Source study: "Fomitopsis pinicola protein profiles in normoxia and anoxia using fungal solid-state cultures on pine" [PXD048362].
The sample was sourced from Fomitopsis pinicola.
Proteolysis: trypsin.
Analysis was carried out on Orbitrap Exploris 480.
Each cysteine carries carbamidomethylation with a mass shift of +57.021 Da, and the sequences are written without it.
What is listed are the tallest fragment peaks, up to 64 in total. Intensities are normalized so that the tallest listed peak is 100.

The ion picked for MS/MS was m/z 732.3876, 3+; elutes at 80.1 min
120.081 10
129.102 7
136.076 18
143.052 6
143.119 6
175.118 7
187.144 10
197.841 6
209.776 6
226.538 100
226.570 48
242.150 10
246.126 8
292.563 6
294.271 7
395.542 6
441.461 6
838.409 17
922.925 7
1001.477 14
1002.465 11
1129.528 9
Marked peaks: y1 +R at 175.118, y7 at 838.409, y8 +Y at 1001.477, y9 +Q at 1129.528, b2 +LQ at 242.150, Imm-Y at 136.076
Putative peptide: LQSIANGLGVLQYGQSEYVR
Conf.: 0.90
Modifications: none | Elemental formula: C97H155N27O31 | Theoretical neutral mass: 2194.1382 Da | Intensity explained: 23% | Backbone bonds with an ion: 5 of 19 | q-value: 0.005 | Source protein: Argonaute-like protein (FOMPIDRAFT_1058570, S8FRA0) | Location: 412-431 | Precursor neutral mass: 2194.141 Da | Order not fixed by the main ion series: L1-Q2, S3-L11, G14-V19